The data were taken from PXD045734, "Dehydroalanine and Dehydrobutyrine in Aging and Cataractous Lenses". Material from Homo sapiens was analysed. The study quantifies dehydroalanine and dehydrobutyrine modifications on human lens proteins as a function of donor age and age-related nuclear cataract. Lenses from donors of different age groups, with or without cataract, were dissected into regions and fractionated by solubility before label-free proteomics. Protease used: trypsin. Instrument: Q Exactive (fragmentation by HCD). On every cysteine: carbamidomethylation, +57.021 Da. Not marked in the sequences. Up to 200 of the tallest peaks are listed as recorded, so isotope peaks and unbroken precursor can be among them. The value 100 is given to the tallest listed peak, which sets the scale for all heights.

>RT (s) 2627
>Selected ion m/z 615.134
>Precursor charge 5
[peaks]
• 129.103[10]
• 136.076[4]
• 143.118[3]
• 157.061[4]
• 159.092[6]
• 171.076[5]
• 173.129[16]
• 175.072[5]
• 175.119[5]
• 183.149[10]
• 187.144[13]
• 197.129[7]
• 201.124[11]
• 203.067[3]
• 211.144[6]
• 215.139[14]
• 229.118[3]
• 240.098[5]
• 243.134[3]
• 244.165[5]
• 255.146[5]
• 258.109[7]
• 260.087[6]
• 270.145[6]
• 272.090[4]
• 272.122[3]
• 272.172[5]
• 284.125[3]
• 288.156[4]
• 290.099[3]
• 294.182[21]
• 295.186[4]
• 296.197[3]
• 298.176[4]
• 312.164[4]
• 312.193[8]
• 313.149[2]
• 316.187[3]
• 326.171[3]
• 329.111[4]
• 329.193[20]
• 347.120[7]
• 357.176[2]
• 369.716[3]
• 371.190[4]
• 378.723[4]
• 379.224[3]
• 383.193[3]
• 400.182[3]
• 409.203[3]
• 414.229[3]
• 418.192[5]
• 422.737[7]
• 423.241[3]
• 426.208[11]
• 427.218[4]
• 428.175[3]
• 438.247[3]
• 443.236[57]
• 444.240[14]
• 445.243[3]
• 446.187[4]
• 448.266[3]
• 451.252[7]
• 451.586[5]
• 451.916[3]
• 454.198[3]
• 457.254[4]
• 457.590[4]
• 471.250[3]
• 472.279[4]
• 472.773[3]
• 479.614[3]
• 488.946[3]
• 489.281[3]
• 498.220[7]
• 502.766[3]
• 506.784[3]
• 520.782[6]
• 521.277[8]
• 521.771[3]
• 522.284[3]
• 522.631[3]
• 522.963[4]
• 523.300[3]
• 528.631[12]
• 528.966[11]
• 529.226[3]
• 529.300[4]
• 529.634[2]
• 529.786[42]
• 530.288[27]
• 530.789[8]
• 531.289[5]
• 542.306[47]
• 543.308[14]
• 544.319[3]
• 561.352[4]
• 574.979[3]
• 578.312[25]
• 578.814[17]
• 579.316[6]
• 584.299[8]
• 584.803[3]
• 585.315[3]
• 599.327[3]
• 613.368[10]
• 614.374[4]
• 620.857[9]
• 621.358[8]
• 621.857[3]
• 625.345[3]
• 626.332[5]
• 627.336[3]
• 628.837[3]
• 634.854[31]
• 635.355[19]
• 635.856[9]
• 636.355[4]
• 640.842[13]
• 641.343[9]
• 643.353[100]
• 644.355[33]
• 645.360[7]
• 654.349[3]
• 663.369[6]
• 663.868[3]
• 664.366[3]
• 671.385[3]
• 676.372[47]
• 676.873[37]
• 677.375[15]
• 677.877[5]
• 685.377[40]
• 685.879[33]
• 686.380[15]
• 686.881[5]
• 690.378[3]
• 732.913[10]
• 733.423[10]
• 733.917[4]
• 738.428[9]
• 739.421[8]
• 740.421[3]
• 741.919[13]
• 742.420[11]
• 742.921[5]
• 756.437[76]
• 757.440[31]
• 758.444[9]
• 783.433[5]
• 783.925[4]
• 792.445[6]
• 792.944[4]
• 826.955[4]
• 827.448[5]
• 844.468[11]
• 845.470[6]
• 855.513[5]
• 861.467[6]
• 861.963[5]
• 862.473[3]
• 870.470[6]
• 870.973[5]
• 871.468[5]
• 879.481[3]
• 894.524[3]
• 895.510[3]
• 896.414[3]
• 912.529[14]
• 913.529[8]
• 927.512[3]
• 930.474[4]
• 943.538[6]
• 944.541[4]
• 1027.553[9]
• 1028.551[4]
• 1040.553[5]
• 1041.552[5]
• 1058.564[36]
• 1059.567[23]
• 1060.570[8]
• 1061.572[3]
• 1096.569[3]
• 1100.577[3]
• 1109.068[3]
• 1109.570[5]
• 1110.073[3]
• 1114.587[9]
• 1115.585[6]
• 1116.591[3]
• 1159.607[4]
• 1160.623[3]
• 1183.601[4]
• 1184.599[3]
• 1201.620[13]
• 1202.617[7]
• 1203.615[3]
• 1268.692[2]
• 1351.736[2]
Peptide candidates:
* KYRIPADVDPLTITSSLSSDGVLTVNGPR (secure)
Chemical formula: C134H223N37O45
Monoisotopic mass: 3070.6299 Da
Protein: Alpha-crystallin B chain (CRYAB, P02511)
Location: 121-149
Neutral mass: 3070.634 Da
Order not shown by the fragments: K1-R3, P5-D7
Interpreted peaks: y1 +R (175.119); y2 +P (272.172); y3 +G (329.193); y4 +N (443.236); y5 +V (542.306); y6 +T (643.353); y7 +L (756.437); y7²⁺ (378.723); y8 +V (855.513); y9 +G (912.529); y10 +D (1027.553); y11 +S (1114.587); y12 +S (1201.620); b3 +KYR (448.266); b4 +I (561.352); b7 +PAD (844.468); b7²⁺ (422.737); b8 +V (943.538); b9 +D (1058.564); b9²⁺ (529.786); b10²⁺ +P (578.312); b11 +L (1268.692); b11²⁺ (634.854); b12²⁺ +T (685.377); b12³⁺ (457.254); b13²⁺ +I (741.919); b14²⁺ +T (792.445); b14³⁺ (528.631); b16²⁺ +SS (879.481); b21²⁺ (1109.068); y2-NH3 (255.146); y3-NH3 (312.164); y4-NH3 (426.208); y6-H2O (625.345); y6-NH3 (626.332); y7-H2O (738.428); y7-H2O²⁺ (369.716); y9-H2O (894.524); y11-H2O (1096.569); y12-H2O (1183.601); b4-NH3 (544.319); b7-NH3 (827.448); b7-NH3²⁺ (414.229); b9-H2O (1040.553); b9-H2O²⁺ (520.782); b9-NH3²⁺ (521.277); b12-H2O (1351.736); b12-H2O²⁺ (676.372); b13-H2O²⁺ (732.913); b14-H2O²⁺ (783.433); b15-H2O²⁺ (826.955); b16-H2O²⁺ (870.470); internal-SS-H2O (157.061); internal-SL-CO (173.129); internal-SS (175.072); internal-IP-CO (183.149); internal-LT-CO (187.144); internal-LT-H2O (197.129); internal-SL (201.124); internal-SD (203.067); internal-IP (211.144); internal-LT (215.139); internal-SDG (260.087); internal-SSL-H2O (270.145); internal-SSD-H2O (272.090); internal-DGV (272.122); internal-PAD (284.125); internal-SSL (288.156); internal-SSD (290.099); internal-PLT-H2O (294.182); internal-TIT-H2O (298.176); internal-PLT (312.193); internal-TIT (316.187); internal-DPL (326.171); internal-SSDG (347.120); internal-PADV (383.193); internal-DPLT (427.218); internal-PADVD (498.220); immonium Y (136.076); internal-PLT-H2O 13C (295.186); y7²⁺ 13C (379.224); b7²⁺ 13C (423.241); y4 13C (444.240); y4 13C2 (445.243); b12³⁺ 13C (457.590); b14³⁺ 13C (528.966); b14³⁺ 13C2 (529.300); b14³⁺ 13C3 (529.634); b9²⁺ 13C (530.288); b9²⁺ 13C2 (530.789); b9²⁺ 13C3 (531.289); y5 13C (543.308); b10²⁺ 13C (578.814); b10²⁺ 13C2 (579.316); y6-NH3 13C (627.336); b11²⁺ 13C (635.355); b11²⁺ 13C2 (635.856); b11²⁺ 13C3 (636.355); y6 13C (644.355); y6 13C2 (645.360); b12-H2O²⁺ 13C (676.873); b12-H2O²⁺ 13C2 (677.375); b12-H2O²⁺ 13C3 (677.877); b12²⁺ 13C (685.879); b12²⁺ 13C2 (686.380); b12²⁺ 13C3 (686.881); b13²⁺ 13C (742.420); b13²⁺ 13C2 (742.921); y7 13C (757.440); y7 13C2 (758.444); b14²⁺ 13C (792.944); b7 13C (845.470); b16-H2O²⁺ 13C (870.973); b16-H2O²⁺ 13C2 (871.468); y9 13C (913.529); b8 13C (944.541); y10 13C (1028.551); b9-H2O 13C (1041.552); b9 13C (1059.567); b9 13C2 (1060.570); b9 13C3 (1061.572); b21²⁺ 13C (1109.570); b21²⁺ 13C2 (1110.073); y11 13C (1115.585); y11 13C2 (1116.591); y12-H2O 13C (1184.599); y12 13C (1202.617); y12 13C2 (1203.615)